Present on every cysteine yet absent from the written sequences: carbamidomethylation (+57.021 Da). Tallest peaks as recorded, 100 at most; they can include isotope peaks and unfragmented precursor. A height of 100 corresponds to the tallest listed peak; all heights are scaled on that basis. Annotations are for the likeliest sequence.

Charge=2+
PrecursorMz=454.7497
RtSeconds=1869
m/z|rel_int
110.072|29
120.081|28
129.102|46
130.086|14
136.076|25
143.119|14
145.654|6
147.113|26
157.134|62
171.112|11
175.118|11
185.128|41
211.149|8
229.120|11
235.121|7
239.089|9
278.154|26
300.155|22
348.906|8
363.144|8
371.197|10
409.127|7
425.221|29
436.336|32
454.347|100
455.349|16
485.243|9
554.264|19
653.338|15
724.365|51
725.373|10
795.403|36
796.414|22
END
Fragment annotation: 147.113: y1+ +K, 278.154: y2+ +M, 425.221: y3+ +F, 554.264: y4+ +E, 653.338: y5+ +V, 724.365: y6+ +A, 795.403: y7+ +A, 185.128: b2+ +LA, 129.102: y1-H2O+, 130.086: y1-NH3+, 157.134: a2+, 143.119: internal-AV-CO, 171.112: internal-AV, 229.120: internal-VE, 300.155: internal-AVE, 120.081: F immonium, 725.373: y6+ M+1
Candidate sequences:
1) LAAVEFMK - 0.99
PTMs: none; Theoretical neutral mass: 907.4837 Da; Bond coverage: 7 of 7

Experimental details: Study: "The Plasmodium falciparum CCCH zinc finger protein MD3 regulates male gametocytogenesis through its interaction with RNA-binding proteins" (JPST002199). Recorded for this sample: organism: Plasmodium falciparum. Digested with trypsin. Dissociation method: HCD.